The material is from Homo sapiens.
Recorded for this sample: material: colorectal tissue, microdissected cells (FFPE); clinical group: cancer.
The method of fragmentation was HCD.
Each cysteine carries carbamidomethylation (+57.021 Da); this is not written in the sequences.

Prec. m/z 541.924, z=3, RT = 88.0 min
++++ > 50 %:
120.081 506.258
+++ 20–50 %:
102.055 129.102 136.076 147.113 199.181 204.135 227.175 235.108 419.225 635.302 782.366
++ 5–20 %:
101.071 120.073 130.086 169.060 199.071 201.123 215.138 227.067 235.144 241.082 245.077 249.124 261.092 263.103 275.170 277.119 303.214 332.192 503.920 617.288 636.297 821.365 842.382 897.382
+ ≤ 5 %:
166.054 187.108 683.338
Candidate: LLEGGQEDFESSGAGK
Reliability: 99%
Close rivals: nothing close
Formula: C68H106N18O28
Calculated mass: 1622.7424 Da
Share of listed intensity explained: 83%
Bonds covered: 10 of 15
Protein match: Keratin, type I cytoskeletal 9 (KRT9, P35527)
Protein positions: 457-472
Peak labels:
- 101.071: Q immonium
- 102.055: E immonium
- 120.081: F immonium
- 129.102: y1-H2O
- 130.086: y1-NH3
- 147.113: y1
- 187.108: y2-NH3
- 199.181: a2
- 204.135: y2
- 227.067: internal ED-H2O
- 227.175: b2
- 235.108: internal DF-CO
- 245.077: internal ED
- 249.124: internal FE-CO
- 263.103: internal DF
- 275.170: y3
- 277.119: internal FE
- 332.192: y4
- 419.225: y5
- 506.258: y6
- 617.288: y7-H2O
- 635.302: y7
- 782.366: y8
- 842.382: b8
- 897.382: y9